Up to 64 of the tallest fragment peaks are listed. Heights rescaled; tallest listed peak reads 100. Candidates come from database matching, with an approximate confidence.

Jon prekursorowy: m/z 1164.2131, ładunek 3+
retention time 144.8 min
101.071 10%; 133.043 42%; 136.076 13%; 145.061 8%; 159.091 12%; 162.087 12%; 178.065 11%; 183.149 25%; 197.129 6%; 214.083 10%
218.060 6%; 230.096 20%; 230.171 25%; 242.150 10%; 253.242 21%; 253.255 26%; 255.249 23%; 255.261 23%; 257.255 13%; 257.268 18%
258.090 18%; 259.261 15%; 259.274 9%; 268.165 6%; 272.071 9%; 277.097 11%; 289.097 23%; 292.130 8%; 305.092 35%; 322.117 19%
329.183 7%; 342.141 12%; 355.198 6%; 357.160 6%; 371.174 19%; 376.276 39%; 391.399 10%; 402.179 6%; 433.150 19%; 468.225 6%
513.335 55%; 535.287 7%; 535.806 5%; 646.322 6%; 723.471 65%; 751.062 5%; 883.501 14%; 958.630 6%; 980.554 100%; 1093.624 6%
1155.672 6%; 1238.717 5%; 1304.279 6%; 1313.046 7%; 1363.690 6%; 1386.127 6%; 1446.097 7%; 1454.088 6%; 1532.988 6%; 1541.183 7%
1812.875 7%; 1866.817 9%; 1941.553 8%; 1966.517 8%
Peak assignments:
376.276,y1+ +K[TMT6plex]
513.335,y2+ +H
723.471,y4+ +PL
883.501,y5+ +C[Carbamidomethyl]
980.554,y6+ +P
145.061,b2+ +SG
305.092,b3+ +C[Carbamidomethyl]
433.150,b4+ +Q
277.097,a3+
268.165,internal PIG
329.183,internal QSL
355.198,internal PIGS
371.174,internal IC[Carbamidomethyl]P
402.179,internal C[Carbamidomethyl]QI
468.225,internal IPC[Carbamidomethyl]P
646.322,internal PIGSYQ
101.071,imm. Q
133.043,imm. C(cam)
136.076,imm. Y
159.091,imm. W
230.171,cleaved tag
Sequences that fit:
1. SGC[Carbamidomethyl]QIC[Carbamidomethyl]PIGSYQSLQWQDEC[Carbamidomethyl]IPC[Carbamidomethyl]PLHK[TMT6plex] | 90%
Modified residues: carbamidomethylation on C3, carbamidomethylation on C6, carbamidomethylation on C20, carbamidomethylation on C23 and a TMT 6/10/11-plex tag on K27
Precursor error: +1.0 ppm
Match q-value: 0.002
Protein: Uncharacterized protein (MGAL_10B058600, A0A8B6F3H4)
Location: 1317-1343

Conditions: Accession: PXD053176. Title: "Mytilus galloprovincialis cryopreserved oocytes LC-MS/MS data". The material is from Mytilus galloprovincialis. The study tests how two cryoprotectants, dimethyl sulfoxide and ethylene glycol, affect Mediterranean mussel oocytes, either alone with flash freezing or followed by monitored slow freezing, against seawater controls. Oocytes from four females were split into five treatments. The 20 samples were TMT-labelled and pooled, so each run holds a mix of conditions. Experimental condition: material: oocytes; multiplexed conditions: seawater control, DMSO 1.5 M, ethylene glycol 1.5 M, each cryoprotectant with flash freezing or monitored slow freezing; fraction: 4. Digestion enzyme: trypsin. The data come from LTQ Orbitrap Elite.